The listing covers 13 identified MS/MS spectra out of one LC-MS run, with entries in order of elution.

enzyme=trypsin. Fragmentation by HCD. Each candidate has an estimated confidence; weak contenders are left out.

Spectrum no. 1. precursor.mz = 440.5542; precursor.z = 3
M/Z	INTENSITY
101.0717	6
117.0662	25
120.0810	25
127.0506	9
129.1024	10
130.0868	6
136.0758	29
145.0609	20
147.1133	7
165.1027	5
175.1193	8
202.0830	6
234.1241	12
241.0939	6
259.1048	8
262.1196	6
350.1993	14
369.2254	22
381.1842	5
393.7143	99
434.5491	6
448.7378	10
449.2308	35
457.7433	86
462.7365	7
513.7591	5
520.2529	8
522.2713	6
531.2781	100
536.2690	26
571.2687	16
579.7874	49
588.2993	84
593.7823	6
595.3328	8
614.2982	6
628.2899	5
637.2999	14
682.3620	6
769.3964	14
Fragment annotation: 175.1193 -> y1 +R | 369.2254 -> y3 +PP | 350.1993 -> y6++ +SSR | 393.7143 -> y7++ +S | 457.7433 -> y8++ +Q | 531.2781 -> y9++ +F | 588.2993 -> y10++ +N | 145.0609 -> b2 +GS | 259.1048 -> b3 +N | 595.3328 -> y5-NH3 | 682.3620 -> y6-NH3 | 769.3964 -> y7-NH3 | 448.7378 -> y8-H2O++ | 449.2308 -> y8-NH3++ | 522.2713 -> y9-H2O++ | 579.7874 -> y10-NH3++ | 127.0506 -> b2-H2O | 241.0939 -> b3-H2O | 117.0662 -> a2 | 434.5491 -> prec-H2O+++ | 202.0830 -> internal-SN | 234.1241 -> internal-NF-CO | 262.1196 -> internal-NF | 101.0717 -> immonium Q | 120.0810 -> immonium F
Candidate sequences:
* GSNFQSSSRPPR (confidence 99%)
Mods: none | Error: +2.2 ppm | Intensity explained: 81% | Cleavages seen: 7 of 11 | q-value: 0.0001

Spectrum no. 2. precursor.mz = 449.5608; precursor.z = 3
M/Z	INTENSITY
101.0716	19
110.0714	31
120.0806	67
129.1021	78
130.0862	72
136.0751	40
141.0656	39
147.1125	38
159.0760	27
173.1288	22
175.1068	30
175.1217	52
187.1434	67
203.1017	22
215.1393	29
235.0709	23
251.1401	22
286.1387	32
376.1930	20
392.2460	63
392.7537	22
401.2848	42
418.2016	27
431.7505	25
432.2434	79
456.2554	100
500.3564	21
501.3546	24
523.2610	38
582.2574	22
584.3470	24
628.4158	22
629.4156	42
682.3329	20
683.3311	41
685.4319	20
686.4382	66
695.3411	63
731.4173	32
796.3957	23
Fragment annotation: 175.1217 -> y1 +R | 456.2554 -> y4 +PPS | 584.3470 -> y5 +K | 731.4173 -> y6 +F | 159.0760 -> a2 | 101.0716 -> immonium Q | 120.0806 -> immonium F
Candidate sequences:
* ADQSDVFKPPSR (confidence 90%)
Mods: none | Error: -1.5 ppm | Intensity explained: 21% | Cleavages seen: 4 of 11 | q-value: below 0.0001

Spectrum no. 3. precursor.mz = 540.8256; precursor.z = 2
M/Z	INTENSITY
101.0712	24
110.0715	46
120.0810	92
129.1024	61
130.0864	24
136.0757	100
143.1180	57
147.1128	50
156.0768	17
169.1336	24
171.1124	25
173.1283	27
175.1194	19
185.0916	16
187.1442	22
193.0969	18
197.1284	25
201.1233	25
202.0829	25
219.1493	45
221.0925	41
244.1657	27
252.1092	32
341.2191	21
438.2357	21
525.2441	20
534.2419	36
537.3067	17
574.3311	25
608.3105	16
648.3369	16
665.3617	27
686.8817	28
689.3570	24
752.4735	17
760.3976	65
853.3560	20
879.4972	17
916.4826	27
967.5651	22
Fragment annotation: 147.1128 -> y1 +K | 752.4735 -> y6 | 967.5651 -> y8 +SQ | 201.1233 -> b2 +IS | 129.1024 -> y1-H2O | 130.0864 -> y1-NH3 | 173.1283 -> a2 | 101.0712 -> immonium Q | 110.0715 -> immonium H
Candidate sequences:
* ISQLEHILK (confidence 85%)
* LSQLEHILK (confidence 10%)
Leucine and isoleucine cannot be told apart here.
Mods: none | Error: +2.5 ppm | Intensity explained: 23% | Cleavages seen: 4 of 8

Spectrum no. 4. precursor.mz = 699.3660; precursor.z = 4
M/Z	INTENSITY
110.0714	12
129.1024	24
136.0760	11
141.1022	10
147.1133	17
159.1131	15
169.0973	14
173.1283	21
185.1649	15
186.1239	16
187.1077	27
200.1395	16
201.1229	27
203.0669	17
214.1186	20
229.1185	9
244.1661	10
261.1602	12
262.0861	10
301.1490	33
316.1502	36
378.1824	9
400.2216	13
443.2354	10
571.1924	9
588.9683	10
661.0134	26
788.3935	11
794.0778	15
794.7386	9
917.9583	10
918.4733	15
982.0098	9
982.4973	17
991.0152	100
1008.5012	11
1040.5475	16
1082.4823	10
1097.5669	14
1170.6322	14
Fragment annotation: 147.1133 -> y1 +K | 991.0152 -> y17++ | 661.0134 -> y17+++ | 1040.5475 -> y18++ +V | 1097.5669 -> y19++ +N | 794.0778 -> y21+++ +SV | 203.0669 -> b2 +SD | 316.1502 -> b3 +I | 588.9683 -> b16+++ | 129.1024 -> y1-H2O | 982.0098 -> y17-H2O++ | 982.4973 -> y17-NH3++ | 159.1131 -> internal-VS-CO | 169.0973 -> internal-VS-H2O | 186.1239 -> internal-VN-CO | 187.1077 -> internal-VS | 201.1229 -> internal-DI-CO | 214.1186 -> internal-VN | 229.1185 -> internal-DI | 301.1490 -> internal-SVN | 400.2216 -> internal-VSVN | 110.0714 -> immonium H
Candidate sequences:
* SDIVSVNVPLNHNTHHLINAETIEK (confidence 90%)
Mods: none | Error: -2.2 ppm | Intensity explained: 69% | Cleavages seen: 8 of 24 | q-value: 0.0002

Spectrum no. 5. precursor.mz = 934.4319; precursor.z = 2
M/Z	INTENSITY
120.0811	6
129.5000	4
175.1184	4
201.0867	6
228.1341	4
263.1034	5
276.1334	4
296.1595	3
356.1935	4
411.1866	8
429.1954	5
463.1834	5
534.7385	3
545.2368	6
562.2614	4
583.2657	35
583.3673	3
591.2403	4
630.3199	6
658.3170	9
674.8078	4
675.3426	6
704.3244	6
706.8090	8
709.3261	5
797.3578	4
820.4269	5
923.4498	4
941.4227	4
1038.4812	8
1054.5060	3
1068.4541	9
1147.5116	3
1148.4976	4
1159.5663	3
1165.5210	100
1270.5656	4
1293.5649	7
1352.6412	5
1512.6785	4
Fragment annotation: 175.1184 -> y1 +R | 709.3261 -> y7 | 923.4498 -> y9 +TL | 1038.4812 -> y10 +D | 1352.6412 -> y13 +SNI | 1512.6785 -> y14 +C(cam) | 228.1341 -> b2 +IN | 356.1935 -> b3 +Q
Candidate sequences:
* INQC(cam)SNIDTLSSAMGTR (confidence 90%)
Mods: carbamidomethylation on C4 | Error: -3.8 ppm | Intensity explained: 12% | Cleavages seen: 7 of 16 | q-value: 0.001

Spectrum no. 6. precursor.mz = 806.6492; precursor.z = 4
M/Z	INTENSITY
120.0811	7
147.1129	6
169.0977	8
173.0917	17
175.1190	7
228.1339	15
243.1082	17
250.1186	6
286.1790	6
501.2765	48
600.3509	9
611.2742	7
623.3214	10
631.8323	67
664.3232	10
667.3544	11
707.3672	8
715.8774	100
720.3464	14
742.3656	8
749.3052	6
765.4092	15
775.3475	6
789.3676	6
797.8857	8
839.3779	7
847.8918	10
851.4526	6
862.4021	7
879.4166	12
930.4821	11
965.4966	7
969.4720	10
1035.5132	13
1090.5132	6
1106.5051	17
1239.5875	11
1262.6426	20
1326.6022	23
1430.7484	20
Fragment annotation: 175.1190 -> y1 +R | 501.2765 -> y4 +PTQ | 600.3509 -> y5 +V | 851.4526 -> y7 +NH | 965.4966 -> y8 +N | 1262.6426 -> y11 +PSL | 631.8323 -> y11++ | 667.3544 -> y12++ +A | 1430.7484 -> y13 +P | 715.8774 -> y13++ | 765.4092 -> y14++ +V | 228.1339 -> b2 +LN | 664.3232 -> b6 | 879.4166 -> b8 +TN | 1090.5132 -> b10 +PN | 847.8918 -> b15++ | 623.3214 -> y11-NH3++ | 707.3672 -> y13-NH3++ | 862.4021 -> b8-NH3 | 775.3475 -> b14-NH3++ | 839.3779 -> b15-NH3++ | 169.0977 -> internal-PA | 173.0917 -> internal-AT | 243.1082 -> internal-NQ | 120.0811 -> immonium F
Candidate sequences:
* LNMPHATNPNNTFNQVPAPSLNNHVPTQR (confidence 90%)
Mods: none | Error: -2.0 ppm | Intensity explained: 75% | Cleavages seen: 13 of 28 | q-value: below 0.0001

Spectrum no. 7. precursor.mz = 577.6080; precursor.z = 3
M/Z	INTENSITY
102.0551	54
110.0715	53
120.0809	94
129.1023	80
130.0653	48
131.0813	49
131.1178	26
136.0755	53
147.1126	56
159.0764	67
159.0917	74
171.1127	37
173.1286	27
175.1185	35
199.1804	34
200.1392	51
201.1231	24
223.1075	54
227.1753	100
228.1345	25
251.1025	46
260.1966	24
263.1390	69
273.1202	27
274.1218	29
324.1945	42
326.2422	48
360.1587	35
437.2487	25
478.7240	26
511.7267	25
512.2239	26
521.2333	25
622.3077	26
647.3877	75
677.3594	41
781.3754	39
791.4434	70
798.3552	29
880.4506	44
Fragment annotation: 175.1185 -> y1 +R | 437.2487 -> y3 +VY | 647.3877 -> y5 +PL | 324.1945 -> y5++ | 791.4434 -> y7 +GS | 102.0551 -> immonium E | 136.0755 -> immonium Y
Candidate sequences:
* TC(cam)SYVEEAGSPLVYR (confidence 90%)
Mods: carbamidomethylation on C2 | Error: +2.3 ppm | Intensity explained: 20% | Cleavages seen: 4 of 14 | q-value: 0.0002

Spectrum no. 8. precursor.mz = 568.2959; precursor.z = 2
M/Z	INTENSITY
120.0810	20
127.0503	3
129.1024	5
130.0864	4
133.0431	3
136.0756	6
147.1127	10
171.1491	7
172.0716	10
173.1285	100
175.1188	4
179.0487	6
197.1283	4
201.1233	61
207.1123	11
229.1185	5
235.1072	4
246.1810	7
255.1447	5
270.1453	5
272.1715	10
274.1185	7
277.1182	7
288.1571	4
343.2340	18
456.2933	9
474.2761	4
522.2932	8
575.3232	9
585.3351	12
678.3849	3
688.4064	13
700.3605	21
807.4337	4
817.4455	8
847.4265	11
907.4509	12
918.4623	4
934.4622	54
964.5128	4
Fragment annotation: 147.1127 -> y1 +K | 246.1810 -> y2 +V | 343.2340 -> y3 +P | 474.2761 -> y4 +M | 575.3232 -> y5 +T | 688.4064 -> y6 +I | 817.4455 -> y7 +E | 964.5128 -> y8 +F | 172.0716 -> b2 +GN | 129.1024 -> y1-H2O | 130.0864 -> y1-NH3 | 120.0810 -> immonium F
Candidate sequences:
* GNFEITMPVK (confidence 99%)
Mods: none | Error: +2.6 ppm | Intensity explained: 22% | Cleavages seen: 8 of 9 | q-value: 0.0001

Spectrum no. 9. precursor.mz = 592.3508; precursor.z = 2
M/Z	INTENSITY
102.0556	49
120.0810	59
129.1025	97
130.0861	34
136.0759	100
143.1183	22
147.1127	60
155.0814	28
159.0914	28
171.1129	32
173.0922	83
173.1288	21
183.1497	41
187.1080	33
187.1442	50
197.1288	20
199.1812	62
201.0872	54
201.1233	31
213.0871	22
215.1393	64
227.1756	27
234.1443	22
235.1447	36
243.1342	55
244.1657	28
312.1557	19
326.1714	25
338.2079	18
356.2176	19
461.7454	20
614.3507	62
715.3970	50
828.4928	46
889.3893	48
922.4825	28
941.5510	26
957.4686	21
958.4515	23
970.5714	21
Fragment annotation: 147.1127 -> y1 +K | 614.3507 -> y5 | 715.3970 -> y6 +T | 243.1342 -> b2 +EL | 356.2176 -> b3 +I | 129.1025 -> y1-H2O | 130.0861 -> y1-NH3 | 338.2079 -> b3-H2O | 102.0556 -> a1 | 215.1393 -> a2
Candidate sequences:
* ELILTPEQIK (confidence 99%)
Mods: none | Error: +0.9 ppm | Intensity explained: 32% | Cleavages seen: 5 of 9 | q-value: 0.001

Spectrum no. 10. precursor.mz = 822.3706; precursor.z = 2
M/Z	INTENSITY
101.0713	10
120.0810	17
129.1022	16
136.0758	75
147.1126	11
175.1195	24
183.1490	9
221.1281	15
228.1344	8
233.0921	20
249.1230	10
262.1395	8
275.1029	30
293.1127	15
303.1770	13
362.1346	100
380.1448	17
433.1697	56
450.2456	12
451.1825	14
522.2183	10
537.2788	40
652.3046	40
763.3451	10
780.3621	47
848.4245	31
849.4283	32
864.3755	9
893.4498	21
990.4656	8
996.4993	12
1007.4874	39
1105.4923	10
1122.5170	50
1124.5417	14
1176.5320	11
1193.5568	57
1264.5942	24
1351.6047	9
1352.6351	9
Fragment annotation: 175.1195 -> y1 +R | 303.1770 -> y2 +Q | 450.2456 -> y3 +F | 537.2788 -> y4 +S | 652.3046 -> y5 +D | 780.3621 -> y6 +Q | 893.4498 -> y7 +L | 1007.4874 -> y8 +N | 1122.5170 -> y9 +D | 1193.5568 -> y10 +A | 1264.5942 -> y11 +A | 293.1127 -> b2 +(ac)-SY | 380.1448 -> b3 +S | 451.1825 -> b4 +A | 522.2183 -> b5 +A | 864.3755 -> b8 +DNL | 763.3451 -> y6-NH3 | 990.4656 -> y8-NH3 | 1105.4923 -> y9-NH3 | 1176.5320 -> y10-NH3 | 275.1029 -> b2-H2O | 362.1346 -> b3-H2O | 433.1697 -> b4-H2O | 228.1344 -> internal-NL | 101.0713 -> immonium Q | 120.0810 -> immonium F | 136.0758 -> immonium Y
Candidate sequences:
* (ac)-SYSAADNLQDSFQR (confidence 99%)
Mods: acetylation on the N-terminus | Error: +2.6 ppm | Intensity explained: 80% | Cleavages seen: 12 of 13 | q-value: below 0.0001

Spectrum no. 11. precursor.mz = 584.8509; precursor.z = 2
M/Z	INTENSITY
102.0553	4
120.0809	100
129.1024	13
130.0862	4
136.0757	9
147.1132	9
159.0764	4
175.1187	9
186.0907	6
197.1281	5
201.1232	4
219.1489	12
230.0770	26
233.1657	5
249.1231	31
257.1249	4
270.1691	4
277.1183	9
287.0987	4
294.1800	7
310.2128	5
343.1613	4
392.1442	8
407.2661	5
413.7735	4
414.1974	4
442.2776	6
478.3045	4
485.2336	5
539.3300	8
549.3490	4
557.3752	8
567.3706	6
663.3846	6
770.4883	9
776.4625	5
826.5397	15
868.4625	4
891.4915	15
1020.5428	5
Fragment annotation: 147.1132 -> y1 +K | 826.5397 -> y8 | 413.7735 -> y8++ | 230.0770 -> b2 +DN | 343.1613 -> b3 +L | 129.1024 -> y1-H2O | 130.0862 -> y1-NH3
Candidate sequences:
* DNLPVILVGTK (confidence 90%)
Mods: none | Error: +0.8 ppm | Intensity explained: 19% | Cleavages seen: 3 of 10 | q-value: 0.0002

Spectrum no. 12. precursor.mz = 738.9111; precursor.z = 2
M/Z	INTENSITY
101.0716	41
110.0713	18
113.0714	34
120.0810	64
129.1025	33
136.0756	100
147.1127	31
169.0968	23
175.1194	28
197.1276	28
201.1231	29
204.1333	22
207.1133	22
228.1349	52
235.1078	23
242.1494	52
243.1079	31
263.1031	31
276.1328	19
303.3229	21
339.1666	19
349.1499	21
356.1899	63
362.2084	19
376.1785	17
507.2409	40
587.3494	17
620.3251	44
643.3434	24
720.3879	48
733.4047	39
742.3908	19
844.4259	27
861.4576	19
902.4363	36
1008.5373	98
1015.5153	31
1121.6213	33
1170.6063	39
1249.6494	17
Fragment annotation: 147.1127 -> y1 +K | 204.1333 -> y2 +G | 507.2409 -> y5 +SDT | 620.3251 -> y6 +I | 733.4047 -> y7 +I | 861.4576 -> y8 +Q | 1008.5373 -> y9 +F | 1121.6213 -> y10 +L | 228.1349 -> b2 +IN | 356.1899 -> b3 +Q | 129.1025 -> y1-H2O | 339.1666 -> b3-NH3 | 201.1231 -> internal-IS | 242.1494 -> internal-QL | 243.1079 -> internal-NQ | 276.1328 -> internal-FQ | 101.0716 -> immonium Q | 120.0810 -> immonium F
Candidate sequences:
* INQLFQIISDTGK (confidence 99%)
Mods: none | Error: +6.3 ppm | Intensity explained: 53% | Cleavages seen: 9 of 12 | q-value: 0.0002

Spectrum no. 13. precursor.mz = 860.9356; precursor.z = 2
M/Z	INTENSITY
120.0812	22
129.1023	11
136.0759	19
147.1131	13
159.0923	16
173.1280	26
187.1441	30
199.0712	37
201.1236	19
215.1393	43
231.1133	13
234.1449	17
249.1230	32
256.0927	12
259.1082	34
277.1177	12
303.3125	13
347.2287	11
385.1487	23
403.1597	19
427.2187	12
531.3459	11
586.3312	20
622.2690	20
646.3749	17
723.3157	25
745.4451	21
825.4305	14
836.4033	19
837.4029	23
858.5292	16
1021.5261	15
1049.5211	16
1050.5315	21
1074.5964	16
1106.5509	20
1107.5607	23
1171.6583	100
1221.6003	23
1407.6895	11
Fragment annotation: 147.1131 -> y1 +K | 234.1449 -> y2 +S | 347.2287 -> y3 +L | 531.3459 -> y5 +AL | 646.3749 -> y6 +D | 745.4451 -> y7 +V | 858.5292 -> y8 +I | 1074.5964 -> y10 +SE | 1171.6583 -> y11 +P | 586.3312 -> y11++ | 277.1177 -> b2 +EF | 129.1023 -> y1-H2O | 259.1082 -> b2-H2O | 403.1597 -> b4-H2O | 249.1230 -> a2 | 173.1280 -> internal-LS-CO | 201.1236 -> internal-LS | 427.2187 -> internal-PSEI | 120.0812 -> immonium F
Candidate sequences:
* EFGSEPSEIVDALLSK (confidence 99%)
Mods: none | Error: -0.0 ppm | Intensity explained: 50% | Cleavages seen: 10 of 15 | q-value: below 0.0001